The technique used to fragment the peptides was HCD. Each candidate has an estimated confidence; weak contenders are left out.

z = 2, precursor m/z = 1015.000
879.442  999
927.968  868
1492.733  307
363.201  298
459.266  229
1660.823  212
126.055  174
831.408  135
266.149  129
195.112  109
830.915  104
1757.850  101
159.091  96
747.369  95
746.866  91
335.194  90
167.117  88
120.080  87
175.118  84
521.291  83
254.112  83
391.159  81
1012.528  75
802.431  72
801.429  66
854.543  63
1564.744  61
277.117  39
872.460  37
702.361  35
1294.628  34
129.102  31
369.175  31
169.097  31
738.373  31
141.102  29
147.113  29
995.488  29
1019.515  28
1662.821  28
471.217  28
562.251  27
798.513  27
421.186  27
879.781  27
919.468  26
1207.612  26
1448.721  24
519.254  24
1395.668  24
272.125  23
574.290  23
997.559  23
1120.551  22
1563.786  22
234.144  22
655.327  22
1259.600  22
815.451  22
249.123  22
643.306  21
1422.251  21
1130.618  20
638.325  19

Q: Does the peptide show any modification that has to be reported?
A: Nope.

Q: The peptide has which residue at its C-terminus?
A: It is arginine (R).

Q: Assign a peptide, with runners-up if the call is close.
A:
  SSPPPAPTSSTFGLQDGNLR (secure)

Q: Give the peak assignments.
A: y1+ +R = 175.118, y4+ +GNL = 459.266, y5+ +D = 574.290, y6+ +Q = 702.361, y7+ +L = 815.451, y8+ +G = 872.460, y9+ +F = 1019.515, y11+ +ST = 1207.612, y12+ +S = 1294.628, y13+ +T = 1395.668, y14+ +P = 1492.733, y14++ = 746.866, y15+ +A = 1563.786, y16+ +P = 1660.823, y16++ = 830.915, y17+ +P = 1757.850, y17++ = 879.442, y18++ +P = 927.968, b3+ +SSP = 272.125, b4+ +P = 369.175, y14-NH3++ = 738.373, y18-NH3++ = 919.468, b3-H2O+ = 254.112, b6-H2O+ = 519.254, int PA-CO = 141.102, int PP-CO = 167.117, int PA = 169.097, int PP = 195.112, int TF = 249.123, int PPA = 266.149, int PPPA = 363.201, imm F = 120.080, y14++ isotope = 747.369

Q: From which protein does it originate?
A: MICOS complex subunit MIC25 (CHCHD6, Q9BRQ6), residues 42 to 61.

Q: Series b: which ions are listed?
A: b3 and b4.

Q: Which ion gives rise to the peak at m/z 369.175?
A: What appears at m/z 369.175 is b4+, namely the first 4 residues (SSPP), charge 1+.

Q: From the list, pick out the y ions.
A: y1, y4, y5, y6, y7, y8, y9, y11, y12, y13, y14, y15, y16, y17 and y18.